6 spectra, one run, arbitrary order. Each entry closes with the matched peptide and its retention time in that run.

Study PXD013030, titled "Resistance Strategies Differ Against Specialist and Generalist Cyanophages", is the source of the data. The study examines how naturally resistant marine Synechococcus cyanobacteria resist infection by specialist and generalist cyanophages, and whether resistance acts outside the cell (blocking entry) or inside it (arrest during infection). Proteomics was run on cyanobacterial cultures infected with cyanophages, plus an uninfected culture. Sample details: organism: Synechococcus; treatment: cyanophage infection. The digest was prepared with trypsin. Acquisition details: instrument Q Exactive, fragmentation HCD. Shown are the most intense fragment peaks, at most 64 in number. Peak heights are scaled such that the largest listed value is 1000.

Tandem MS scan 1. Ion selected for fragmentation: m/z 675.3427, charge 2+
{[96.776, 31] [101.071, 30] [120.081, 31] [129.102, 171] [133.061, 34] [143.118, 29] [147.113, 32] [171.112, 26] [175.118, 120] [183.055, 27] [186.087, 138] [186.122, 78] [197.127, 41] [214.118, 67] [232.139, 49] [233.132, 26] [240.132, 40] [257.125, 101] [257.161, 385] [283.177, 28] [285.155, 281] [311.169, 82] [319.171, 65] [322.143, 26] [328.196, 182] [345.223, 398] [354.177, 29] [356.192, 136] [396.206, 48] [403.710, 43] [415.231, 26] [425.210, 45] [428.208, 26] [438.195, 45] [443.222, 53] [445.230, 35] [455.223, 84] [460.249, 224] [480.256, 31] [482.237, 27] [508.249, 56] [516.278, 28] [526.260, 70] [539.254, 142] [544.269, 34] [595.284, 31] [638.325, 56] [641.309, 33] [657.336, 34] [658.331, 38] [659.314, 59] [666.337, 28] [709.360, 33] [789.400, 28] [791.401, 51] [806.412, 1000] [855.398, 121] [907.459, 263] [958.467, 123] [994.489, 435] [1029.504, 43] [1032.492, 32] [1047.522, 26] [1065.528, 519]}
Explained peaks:
101.071 a2
143.118 int VA-CO
171.112 int VA
175.118 y1
186.087 b3
214.118 int GGV
257.161 a4
285.155 b4
319.171 y3
328.196 a5
356.192 b5
403.710 y8^2
415.231 a6
425.210 b6-H2O
443.222 b6
445.230 y9-H2O^2
482.237 y4
516.278 a7
526.260 b7-H2O
539.254 y5
544.269 b7
638.325 y6
666.337 precursor-H2O^2
709.360 y7
806.412 y8
907.459 y9
994.489 y10
1047.522 y11-H2O
1065.528 y11
Likeliest peptide: AGGVASTPAVGYGSR
Confidence: near certain, 99%
Eluted at 94.1 min

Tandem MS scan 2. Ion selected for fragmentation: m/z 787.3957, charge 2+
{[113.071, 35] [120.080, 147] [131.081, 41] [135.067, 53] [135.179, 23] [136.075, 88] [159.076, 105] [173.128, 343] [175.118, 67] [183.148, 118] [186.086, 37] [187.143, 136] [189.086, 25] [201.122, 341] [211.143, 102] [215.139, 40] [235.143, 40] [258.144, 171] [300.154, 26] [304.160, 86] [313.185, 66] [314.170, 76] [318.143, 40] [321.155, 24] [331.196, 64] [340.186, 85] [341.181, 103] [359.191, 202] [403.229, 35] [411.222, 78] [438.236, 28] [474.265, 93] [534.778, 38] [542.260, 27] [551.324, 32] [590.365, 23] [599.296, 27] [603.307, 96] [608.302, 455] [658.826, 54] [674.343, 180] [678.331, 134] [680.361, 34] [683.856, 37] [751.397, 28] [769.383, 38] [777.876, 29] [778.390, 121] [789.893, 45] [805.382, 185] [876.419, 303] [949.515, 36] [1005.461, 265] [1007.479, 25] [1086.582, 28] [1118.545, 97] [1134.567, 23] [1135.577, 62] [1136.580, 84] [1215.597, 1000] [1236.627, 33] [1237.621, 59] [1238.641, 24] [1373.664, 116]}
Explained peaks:
131.081 int GT-CO
159.076 int GT
173.128 a2
183.148 int PL-CO
201.122 b2
211.143 int PL
258.144 b3
300.154 int EAV
304.160 y2
314.170 int LEA
331.196 a4
340.186 int PLE
341.181 b4-H2O
359.191 b4
403.229 y3
411.222 int PLEA
438.236 b5-H2O
474.265 y4
542.260 int PLEAM
599.296 y11-H2O^2
603.307 y5
608.302 y11^2
658.826 y12^2
674.343 y6
678.331 y13-H2O^2
680.361 b7-H2O
751.397 b8-H2O
778.390 precursor-H2O^2
805.382 y7
876.419 y8
1005.461 y9
1118.545 y10
1215.597 y11
1373.664 y13
Likeliest peptide: SLGTPLEAMAEAVRE
Confidence: near certain, 99%
Eluted at 206.8 min

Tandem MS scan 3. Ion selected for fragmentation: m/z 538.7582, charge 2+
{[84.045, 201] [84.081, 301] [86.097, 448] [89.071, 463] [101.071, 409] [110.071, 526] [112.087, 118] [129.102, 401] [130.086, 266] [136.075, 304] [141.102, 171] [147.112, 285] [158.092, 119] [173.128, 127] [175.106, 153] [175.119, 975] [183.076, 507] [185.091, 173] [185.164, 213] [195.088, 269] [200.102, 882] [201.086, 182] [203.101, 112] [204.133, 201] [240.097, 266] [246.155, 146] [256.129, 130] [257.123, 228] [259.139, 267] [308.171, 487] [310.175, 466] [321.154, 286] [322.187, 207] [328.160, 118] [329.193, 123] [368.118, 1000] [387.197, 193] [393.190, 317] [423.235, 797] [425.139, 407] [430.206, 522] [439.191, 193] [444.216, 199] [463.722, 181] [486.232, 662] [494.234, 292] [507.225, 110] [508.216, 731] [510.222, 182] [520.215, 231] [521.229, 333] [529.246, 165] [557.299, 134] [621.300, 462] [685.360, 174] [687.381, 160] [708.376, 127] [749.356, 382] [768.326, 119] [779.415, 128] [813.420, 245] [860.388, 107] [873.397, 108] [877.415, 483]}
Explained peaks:
84.045 imm Q-NH3
86.097 imm L/I
101.071 imm Q
112.087 imm R-NH3
158.092 y1-NH3
175.119 y1
183.076 b2-NH3
200.102 b2
246.155 y2
328.160 b3
329.193 y3-CH4SO
393.190 y3
439.191 b4-NH3
444.216 y4-CH4SO
508.216 y4
557.299 y5-CH4SO
621.300 y5
685.360 y6-CH4SO
749.356 y6
813.420 y7-CH4SO
860.388 y7-NH3
877.415 y7
Likeliest peptide: AQQQLN[+0.9840]M[+15.9949]AR
Confidence: near certain, 99%
Eluted at 53.8 min

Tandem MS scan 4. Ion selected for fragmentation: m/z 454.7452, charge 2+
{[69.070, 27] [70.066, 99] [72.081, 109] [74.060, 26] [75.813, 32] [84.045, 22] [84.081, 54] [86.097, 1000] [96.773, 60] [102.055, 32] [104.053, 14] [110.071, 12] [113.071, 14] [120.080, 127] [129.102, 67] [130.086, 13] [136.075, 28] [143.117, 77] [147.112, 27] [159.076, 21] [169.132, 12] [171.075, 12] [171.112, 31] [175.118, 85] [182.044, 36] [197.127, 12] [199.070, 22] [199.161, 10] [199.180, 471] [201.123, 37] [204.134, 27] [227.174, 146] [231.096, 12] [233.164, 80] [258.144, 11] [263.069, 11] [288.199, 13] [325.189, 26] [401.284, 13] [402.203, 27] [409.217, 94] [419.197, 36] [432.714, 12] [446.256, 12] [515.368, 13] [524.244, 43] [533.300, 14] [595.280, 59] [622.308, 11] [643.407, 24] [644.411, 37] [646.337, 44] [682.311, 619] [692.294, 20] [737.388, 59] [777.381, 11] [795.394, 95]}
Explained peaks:
86.097 imm L/I
120.080 imm F
159.076 int SA
175.118 y1
199.180 a2
201.123 int LS
227.174 b2
409.217 y3
524.244 y4
595.280 y5
682.311 y6
777.381 y7-H2O
795.394 y7
Likeliest peptide: ILSADFSR
Confidence: near certain, 99%
Eluted at 113.8 min

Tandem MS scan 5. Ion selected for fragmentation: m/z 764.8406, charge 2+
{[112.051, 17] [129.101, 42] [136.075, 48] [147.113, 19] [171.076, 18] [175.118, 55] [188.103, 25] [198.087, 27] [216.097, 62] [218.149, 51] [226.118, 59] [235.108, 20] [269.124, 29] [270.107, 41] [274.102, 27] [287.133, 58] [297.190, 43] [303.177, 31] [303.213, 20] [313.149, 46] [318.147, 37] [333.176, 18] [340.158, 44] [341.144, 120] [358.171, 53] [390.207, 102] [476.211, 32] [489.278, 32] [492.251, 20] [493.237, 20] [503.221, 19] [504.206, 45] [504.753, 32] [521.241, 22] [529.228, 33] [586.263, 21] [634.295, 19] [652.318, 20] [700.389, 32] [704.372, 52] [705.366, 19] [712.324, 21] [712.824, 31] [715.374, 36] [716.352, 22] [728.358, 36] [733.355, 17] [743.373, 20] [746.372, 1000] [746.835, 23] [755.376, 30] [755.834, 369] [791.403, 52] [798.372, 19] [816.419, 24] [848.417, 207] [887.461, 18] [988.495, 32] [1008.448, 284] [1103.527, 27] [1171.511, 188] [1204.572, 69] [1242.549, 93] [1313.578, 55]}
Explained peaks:
136.075 imm Y
175.118 y1
188.103 a2
198.087 b2-H2O
216.097 b2
235.108 int AY
269.124 b3-H2O
270.107 b3-NH3
287.133 b3
303.177 y2
340.158 b4-H2O
341.144 b4-NH3
358.171 b4
390.207 y3
489.278 y4
503.221 b5-H2O
504.206 b5-NH3
586.263 y10^2
704.372 y6
755.834 precursor-H2O^2
791.403 y7
848.417 y8
1008.448 y9
1171.511 y10
1242.549 y11
1313.578 y12
Likeliest peptide: QSAAYC[+57.0215]GSSQVSQR
Confidence: near certain, 99%
Eluted at 67.6 min

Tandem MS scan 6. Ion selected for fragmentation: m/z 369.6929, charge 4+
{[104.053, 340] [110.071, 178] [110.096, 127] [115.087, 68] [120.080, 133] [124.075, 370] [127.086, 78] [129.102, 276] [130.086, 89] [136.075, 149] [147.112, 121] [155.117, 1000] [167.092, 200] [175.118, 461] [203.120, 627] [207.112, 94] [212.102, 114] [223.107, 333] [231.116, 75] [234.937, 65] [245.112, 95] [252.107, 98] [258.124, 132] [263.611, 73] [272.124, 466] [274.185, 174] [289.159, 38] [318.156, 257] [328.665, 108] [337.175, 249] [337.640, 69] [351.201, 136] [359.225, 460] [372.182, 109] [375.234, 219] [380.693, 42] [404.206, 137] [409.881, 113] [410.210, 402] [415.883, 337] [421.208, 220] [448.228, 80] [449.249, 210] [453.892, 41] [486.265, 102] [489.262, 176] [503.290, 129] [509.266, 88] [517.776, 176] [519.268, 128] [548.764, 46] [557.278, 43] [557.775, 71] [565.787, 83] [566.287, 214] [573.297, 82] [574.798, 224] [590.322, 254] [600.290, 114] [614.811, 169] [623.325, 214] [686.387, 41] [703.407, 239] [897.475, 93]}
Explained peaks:
104.053 imm M
110.071 imm H
175.118 y1
203.120 a2
231.116 b2
274.185 y2
375.234 y3
415.883 y10^3
449.249 y7^2
486.265 y4-NH3
503.290 y4
509.266 y8-NH3^2
517.776 y8^2
565.787 y9-H2O^2
566.287 y9-NH3^2
573.297 y5-NH3
574.798 y9^2
590.322 y5
614.811 y10-NH3^2
623.325 y10^2
686.387 y6-NH3
703.407 y6
897.475 y7
Likeliest peptide: VMPNHH[+57.0215]LSQTVR
Confidence: very likely, 85%
Competing matches: VMPNH[+57.0215]HLSQTVR - long shot, 5%
Too few site-determining ions to place the modification firmly.
Eluted at 63.7 min